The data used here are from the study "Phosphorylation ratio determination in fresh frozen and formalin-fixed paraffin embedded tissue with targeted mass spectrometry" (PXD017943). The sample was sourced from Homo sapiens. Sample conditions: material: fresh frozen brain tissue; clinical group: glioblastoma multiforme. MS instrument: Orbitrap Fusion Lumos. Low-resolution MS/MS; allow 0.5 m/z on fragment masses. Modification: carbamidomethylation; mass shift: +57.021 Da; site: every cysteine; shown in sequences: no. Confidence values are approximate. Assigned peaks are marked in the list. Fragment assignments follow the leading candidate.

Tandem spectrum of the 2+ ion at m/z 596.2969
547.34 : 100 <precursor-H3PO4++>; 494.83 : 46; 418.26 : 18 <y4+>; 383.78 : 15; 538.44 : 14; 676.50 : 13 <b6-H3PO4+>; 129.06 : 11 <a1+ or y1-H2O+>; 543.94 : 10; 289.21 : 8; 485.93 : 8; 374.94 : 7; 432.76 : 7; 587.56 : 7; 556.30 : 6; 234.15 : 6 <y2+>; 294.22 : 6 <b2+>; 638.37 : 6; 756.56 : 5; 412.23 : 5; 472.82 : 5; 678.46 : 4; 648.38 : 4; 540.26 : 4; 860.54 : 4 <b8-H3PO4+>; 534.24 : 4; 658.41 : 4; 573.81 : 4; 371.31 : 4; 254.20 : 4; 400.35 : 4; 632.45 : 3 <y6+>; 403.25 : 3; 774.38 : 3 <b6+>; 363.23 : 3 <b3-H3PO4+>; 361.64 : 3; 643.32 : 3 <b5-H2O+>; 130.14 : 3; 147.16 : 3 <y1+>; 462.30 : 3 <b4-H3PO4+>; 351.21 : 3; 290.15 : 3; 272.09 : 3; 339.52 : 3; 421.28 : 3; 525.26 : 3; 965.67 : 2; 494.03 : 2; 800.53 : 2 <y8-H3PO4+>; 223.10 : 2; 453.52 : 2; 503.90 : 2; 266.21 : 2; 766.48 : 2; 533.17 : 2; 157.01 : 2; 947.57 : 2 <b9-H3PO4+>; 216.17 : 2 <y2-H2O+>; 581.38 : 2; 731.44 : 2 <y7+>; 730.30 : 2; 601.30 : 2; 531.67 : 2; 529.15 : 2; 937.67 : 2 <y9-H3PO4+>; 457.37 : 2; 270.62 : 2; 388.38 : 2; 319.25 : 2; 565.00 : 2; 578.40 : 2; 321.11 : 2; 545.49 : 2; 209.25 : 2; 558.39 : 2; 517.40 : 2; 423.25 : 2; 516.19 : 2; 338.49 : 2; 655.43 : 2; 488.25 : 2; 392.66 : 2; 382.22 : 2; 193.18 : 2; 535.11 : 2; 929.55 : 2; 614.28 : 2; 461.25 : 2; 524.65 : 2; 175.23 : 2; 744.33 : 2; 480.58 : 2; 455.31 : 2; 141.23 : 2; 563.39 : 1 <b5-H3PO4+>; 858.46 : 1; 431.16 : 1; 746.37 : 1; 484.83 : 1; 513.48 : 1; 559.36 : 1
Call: RHS(ph)VTLPSSK
Chance of being right: 0.98
Modified residues: phosphorylation on S3 | Calculated mass: 1190.5809 Da | Precursor mass error: -1.4 ppm | Intensity explained: 39% | Bonds covered: 6 of 9 | Source protein: mRNA decay activator protein ZFP36L1 (ZFP36L1, Q07352) | Protein positions: 52-61 | Observed mass: 1190.579 Da | Order not shown by the fragments: R1-H2, T5-L6, P7-S8